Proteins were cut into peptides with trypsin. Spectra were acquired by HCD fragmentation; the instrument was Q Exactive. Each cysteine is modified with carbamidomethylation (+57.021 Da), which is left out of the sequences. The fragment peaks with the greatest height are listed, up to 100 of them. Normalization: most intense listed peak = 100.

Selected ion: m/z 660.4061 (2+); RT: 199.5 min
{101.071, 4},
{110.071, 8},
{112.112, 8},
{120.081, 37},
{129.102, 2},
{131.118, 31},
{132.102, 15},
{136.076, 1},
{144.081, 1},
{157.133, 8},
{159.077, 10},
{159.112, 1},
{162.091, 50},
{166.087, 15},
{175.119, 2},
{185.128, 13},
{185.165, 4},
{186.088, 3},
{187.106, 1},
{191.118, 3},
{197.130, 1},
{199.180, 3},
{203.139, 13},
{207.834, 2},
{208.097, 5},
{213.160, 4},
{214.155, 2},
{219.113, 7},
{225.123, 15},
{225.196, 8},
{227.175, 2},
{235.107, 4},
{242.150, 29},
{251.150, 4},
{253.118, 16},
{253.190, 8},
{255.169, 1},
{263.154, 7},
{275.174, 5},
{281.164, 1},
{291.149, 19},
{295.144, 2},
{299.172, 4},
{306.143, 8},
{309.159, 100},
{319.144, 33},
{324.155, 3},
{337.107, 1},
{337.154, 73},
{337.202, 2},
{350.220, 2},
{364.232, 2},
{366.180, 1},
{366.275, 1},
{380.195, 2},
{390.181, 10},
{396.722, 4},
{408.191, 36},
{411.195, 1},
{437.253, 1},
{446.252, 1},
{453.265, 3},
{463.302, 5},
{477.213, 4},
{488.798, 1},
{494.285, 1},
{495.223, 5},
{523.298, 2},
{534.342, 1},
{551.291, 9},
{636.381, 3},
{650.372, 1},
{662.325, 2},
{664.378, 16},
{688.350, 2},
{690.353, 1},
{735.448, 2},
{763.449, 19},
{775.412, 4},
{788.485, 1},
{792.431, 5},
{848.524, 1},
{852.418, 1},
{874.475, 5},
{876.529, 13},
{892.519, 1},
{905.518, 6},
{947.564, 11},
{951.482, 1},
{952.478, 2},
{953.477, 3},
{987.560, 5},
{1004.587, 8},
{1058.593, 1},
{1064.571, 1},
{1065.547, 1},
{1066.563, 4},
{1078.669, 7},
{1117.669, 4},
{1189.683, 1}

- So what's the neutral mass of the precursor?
  1318.798 Da = 2 × (m/z − 1.00728).

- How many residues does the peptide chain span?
  The peptide is 13 residues long.

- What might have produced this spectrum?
  IQGGSVLHLVLAL
Certainty: secure

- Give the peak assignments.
  101.071 -> imm Q, 110.071 -> imm H, 132.102 -> y1, 185.128 -> y2-H2O, 203.139 -> y2, 214.155 -> a2, 225.123 -> b2-NH3, 242.150 -> b2, 281.164 -> b3-H2O, 299.172 -> b3, 396.722 -> b8^2+, 453.265 -> b9^2+, 494.285 -> b10-NH3^2+, 775.412 -> b8-NH3, 792.431 -> b8, 905.518 -> b9, 987.560 -> b10-NH3, 1004.587 -> b10, 1078.669 -> y11, 1117.669 -> b11, 1189.683 -> y12-NH3

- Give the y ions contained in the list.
  y1, y2 and y11.

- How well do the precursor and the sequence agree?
  Using the theoretical m/z of 660.4059, one obtains an error of +0.3 ppm.

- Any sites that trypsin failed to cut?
  No missed sites.